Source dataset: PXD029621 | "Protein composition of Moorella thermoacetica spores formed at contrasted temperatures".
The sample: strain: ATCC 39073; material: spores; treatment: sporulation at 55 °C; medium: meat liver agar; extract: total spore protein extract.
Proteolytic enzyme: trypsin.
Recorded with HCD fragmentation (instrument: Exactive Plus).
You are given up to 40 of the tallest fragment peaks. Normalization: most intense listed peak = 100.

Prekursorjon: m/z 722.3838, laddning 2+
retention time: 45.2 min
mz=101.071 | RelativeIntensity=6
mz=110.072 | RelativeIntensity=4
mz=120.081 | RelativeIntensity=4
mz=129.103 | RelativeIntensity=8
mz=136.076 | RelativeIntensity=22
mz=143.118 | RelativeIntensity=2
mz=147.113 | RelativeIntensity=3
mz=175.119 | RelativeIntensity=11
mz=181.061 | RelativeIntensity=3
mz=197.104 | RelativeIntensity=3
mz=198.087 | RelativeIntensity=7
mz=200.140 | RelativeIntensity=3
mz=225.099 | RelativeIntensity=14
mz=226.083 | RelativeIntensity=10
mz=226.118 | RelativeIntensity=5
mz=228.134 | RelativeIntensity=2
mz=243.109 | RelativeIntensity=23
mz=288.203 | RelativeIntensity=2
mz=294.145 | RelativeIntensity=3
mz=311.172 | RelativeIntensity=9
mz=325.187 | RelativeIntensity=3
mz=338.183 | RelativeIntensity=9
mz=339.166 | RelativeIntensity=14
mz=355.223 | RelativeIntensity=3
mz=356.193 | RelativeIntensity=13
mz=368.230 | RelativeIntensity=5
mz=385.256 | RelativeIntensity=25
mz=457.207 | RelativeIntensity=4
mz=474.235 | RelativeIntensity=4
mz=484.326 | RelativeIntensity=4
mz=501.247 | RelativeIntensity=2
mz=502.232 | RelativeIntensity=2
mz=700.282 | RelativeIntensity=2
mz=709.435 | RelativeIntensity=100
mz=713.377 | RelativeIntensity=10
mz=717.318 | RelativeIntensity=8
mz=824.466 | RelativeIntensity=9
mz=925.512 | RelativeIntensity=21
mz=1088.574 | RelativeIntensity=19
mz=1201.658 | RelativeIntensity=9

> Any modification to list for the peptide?
No modification to report.

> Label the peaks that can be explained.
101.071 = a1+, 136.076 = imm(Y), 175.119 = y1+, 200.140 = int(NL-CO), 225.099 = b2-H2O+, 226.083 = b2-NH3+, 226.118 = int(PQ), 228.134 = int(NL), 243.109 = b2+, 288.203 = y2+, 325.187 = int(PQV), 338.183 = b3-H2O+, 339.166 = b3-NH3+, 355.223 = y6++, 356.193 = b3+, 368.230 = y3-NH3+, 385.256 = y3+, 484.326 = y4+, 501.247 = b4-H2O+, 502.232 = b4-NH3+, 709.435 = y6+, 713.377 = precursor-H2O++, 717.318 = b6-H2O+, 824.466 = y7+, 925.512 = y8+, 1088.574 = y9+, 1201.658 = y10+

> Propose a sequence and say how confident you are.
1. QNLYTDPQVPIR, probability 0.99

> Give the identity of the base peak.
The ion at m/z 709.435 is y6+, corresponding to the last 6 residues (PQVPIR), charge 1+.

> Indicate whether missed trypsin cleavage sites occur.
It has none.